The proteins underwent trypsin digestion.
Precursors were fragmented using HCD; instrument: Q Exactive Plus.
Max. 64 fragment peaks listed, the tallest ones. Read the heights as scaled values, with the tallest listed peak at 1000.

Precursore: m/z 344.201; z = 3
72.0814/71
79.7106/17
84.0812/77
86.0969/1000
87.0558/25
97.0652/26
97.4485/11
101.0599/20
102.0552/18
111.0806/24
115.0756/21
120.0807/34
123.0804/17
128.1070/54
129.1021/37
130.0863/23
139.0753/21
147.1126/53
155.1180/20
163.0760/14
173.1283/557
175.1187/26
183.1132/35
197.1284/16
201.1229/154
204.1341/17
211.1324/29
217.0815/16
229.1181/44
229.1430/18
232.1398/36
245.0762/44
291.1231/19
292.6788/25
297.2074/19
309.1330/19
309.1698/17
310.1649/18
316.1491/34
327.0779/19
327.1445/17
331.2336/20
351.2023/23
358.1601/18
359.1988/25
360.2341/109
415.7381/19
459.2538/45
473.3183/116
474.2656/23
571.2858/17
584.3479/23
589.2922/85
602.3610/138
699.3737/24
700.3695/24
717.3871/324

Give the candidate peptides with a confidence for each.
1. LSLDELGRK, probability 0.99

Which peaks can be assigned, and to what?
147.11 → y1+
360.23 → y3+
473.32 → y4+
602.36 → y5+
717.39 → y6+
359.20 → y6++
415.74 → y7++
459.25 → y8++
201.12 → b2+
129.10 → y1-H2O+
130.09 → y1-NH3+
584.35 → y5-H2O+
292.68 → y5-H2O++
699.37 → y6-H2O+
183.11 → b2-H2O+
173.13 → a2+
217.08 → internal DE-CO
229.12 → internal LD
245.08 → internal DE
316.15 → internal SLD
358.16 → internal LDE
84.08 → imm K-NH3
86.10 → imm L/I
102.06 → imm E

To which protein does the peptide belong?
Sodium/potassium-transporting ATPase subunit alpha-2 (Atp1a2, Q6PIE5), residues 44 to 52.